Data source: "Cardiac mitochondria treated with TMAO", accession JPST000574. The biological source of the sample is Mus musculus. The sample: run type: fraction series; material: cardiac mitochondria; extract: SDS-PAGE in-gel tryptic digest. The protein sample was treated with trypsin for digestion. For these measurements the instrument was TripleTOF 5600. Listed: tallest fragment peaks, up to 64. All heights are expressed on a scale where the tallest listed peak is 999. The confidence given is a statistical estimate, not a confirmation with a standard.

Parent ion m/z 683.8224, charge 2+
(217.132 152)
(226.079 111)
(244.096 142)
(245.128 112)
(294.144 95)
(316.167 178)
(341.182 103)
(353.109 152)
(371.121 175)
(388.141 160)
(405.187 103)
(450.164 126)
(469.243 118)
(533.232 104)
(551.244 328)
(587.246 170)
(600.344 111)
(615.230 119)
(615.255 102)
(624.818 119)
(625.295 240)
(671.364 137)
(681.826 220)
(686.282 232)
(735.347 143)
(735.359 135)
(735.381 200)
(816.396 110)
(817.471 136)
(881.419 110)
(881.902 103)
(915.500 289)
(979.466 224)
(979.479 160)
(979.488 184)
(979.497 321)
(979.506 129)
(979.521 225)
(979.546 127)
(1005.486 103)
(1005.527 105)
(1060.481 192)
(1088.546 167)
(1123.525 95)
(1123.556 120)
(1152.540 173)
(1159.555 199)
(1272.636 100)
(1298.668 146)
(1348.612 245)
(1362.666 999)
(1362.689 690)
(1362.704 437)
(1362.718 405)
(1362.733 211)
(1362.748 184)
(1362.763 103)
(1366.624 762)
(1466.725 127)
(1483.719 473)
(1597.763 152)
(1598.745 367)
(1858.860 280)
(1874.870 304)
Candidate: QDGSPFAIEQM(+15.99)K, 90%
Precursor mass error: +5.0 ppm
Bonds covered: 5 of 11
Species: Mus musculus
Order taken from the database: Q1-D2, G3-S4, P5-F6, A7-I8, E9-Q10, M11-K12
Interpreted peaks: [(226.079, "b2-H2O"), (244.096, "b2"), (294.144, "y2"), (371.121, "b4-NH3"), (388.141, "b4"), (405.187, "y3-NH3"), (533.232, "y4-H2O"), (551.244, "y4"), (615.230, "b6-NH3"), (686.282, "b7-NH3"), (735.381, "y6"), (816.396, "b8"), (915.500, "y8-CH4SO"), (979.488, "y8"), (1123.556, "y10")]